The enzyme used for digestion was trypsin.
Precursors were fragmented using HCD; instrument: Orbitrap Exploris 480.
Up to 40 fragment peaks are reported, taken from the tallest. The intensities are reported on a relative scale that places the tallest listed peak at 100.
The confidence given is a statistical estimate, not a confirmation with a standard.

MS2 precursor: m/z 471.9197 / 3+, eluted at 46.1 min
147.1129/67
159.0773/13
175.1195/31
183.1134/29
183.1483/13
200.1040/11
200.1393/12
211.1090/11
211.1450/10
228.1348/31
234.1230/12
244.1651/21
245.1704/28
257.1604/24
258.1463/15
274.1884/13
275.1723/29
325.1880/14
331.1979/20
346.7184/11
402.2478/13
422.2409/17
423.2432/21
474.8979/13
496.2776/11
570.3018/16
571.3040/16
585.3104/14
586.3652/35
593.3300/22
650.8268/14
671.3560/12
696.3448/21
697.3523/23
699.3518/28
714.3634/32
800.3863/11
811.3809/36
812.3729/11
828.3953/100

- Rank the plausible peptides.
    LDRANEEIAQVR (prob. 0.99)

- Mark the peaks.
  * 175.1195 = y1
* 211.1090 = b2-H2O
* 257.1604 = y2-NH3
* 274.1884 = y2
* 402.2478 = y3
* 570.3018 = b5
* 586.3652 = y5
* 593.3300 = y10^2
* 650.8268 = y11^2
* 699.3518 = b6
* 828.3953 = b7

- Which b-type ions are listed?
  b5, b6 and b7.